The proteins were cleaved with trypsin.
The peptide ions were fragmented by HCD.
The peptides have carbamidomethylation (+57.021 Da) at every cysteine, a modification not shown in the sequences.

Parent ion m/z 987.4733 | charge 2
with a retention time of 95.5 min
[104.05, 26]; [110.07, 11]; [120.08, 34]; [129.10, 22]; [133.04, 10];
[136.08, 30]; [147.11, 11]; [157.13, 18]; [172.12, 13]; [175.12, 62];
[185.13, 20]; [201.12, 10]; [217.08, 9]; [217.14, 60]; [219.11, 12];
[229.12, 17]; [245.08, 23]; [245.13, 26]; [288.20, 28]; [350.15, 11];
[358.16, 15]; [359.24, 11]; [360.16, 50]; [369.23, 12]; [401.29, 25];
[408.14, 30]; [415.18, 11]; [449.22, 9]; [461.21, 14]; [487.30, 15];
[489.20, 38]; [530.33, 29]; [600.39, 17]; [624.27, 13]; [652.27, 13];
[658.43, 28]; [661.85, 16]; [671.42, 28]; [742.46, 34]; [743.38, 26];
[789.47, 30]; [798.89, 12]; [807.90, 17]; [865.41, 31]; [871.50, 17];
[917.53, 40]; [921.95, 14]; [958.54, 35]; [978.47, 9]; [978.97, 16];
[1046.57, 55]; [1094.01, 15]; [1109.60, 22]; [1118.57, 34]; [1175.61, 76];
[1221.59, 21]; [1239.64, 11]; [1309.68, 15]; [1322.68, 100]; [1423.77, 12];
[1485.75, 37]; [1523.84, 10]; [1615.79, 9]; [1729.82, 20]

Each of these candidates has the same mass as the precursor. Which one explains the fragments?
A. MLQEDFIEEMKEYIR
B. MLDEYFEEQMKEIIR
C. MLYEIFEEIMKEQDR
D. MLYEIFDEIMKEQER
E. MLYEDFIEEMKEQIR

Answer: B

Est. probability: 0.99
Explained peaks:
| m/z | ion |
|---|---|
| 175.12 | y1 +R |
| 288.20 | y2 +I |
| 401.29 | y3 +I |
| 530.33 | y4 +E |
| 658.43 | y5 +K |
| 789.47 | y6 +M |
| 917.53 | y7 +Q |
| 1046.57 | y8 +E |
| 1175.61 | y9 +E |
| 1322.68 | y10 +F |
| 661.85 | y10 2+ |
| 1485.75 | y11 +Y |
| 743.38 | y11 2+ |
| 807.90 | y12 2+ +E |
| 1729.82 | y13 +D |
| 865.41 | y13 2+ |
| 921.95 | y14 2+ +L |
| 245.13 | b2 +ML |
| 360.16 | b3 +D |
| 489.20 | b4 +E |
| 652.27 | b5 +Y |
| 798.89 | y12-H2O 2+ |
| 217.14 | a2 |
| 461.21 | a4 |
| 624.27 | a5 |
| 978.47 | precursor-H2O 2+ |
| 978.97 | precursor-NH3 2+ |
| 201.12 | internal LD-CO |
| 217.08 | internal DE-CO |
| 229.12 | internal LD |
| 245.08 | internal DE |
| 358.16 | internal LDE |
| 408.14 | internal DEY |
| 104.05 | imm(M) |
| 120.08 | imm(F) |
| 136.08 | imm(Y) |